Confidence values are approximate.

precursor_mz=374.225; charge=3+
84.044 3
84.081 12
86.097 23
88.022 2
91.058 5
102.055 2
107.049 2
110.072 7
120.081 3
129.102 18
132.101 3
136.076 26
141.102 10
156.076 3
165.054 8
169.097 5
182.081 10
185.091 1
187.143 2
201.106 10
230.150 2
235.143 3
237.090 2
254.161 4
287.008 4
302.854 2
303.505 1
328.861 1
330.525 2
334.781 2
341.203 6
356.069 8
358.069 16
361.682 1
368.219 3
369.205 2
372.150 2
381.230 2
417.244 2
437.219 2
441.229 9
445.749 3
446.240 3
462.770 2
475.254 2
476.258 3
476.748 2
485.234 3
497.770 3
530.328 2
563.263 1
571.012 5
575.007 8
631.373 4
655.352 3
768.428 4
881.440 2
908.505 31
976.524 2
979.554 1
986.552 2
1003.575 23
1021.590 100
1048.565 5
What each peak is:
- y1, 132.101
- y3, 417.244
- y4, 530.328
- y5, 631.373
- y6, 768.428
- y7^2+, 462.770
- y8, 1021.590
- y8^3+, 341.203
- y8-18, 1003.575
- prec-18^3+, 368.219
- immonium E-18, 84.044
- immonium L/I, 86.097
- immonium E, 102.055
- immonium H, 110.072
Leading candidate: VPRHTIREL [high, 99%]
Mods: none
Intensity explained: 41%
Bond coverage: 7 of 8
Protein's organism: Homo sapiens

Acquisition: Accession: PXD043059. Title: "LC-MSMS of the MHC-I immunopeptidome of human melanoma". Sample from Homo sapiens. Recorded for this sample: extract: MHC class I immunoprecipitated peptides. The workflow contained no protease digestion step. Measured on orbitrap.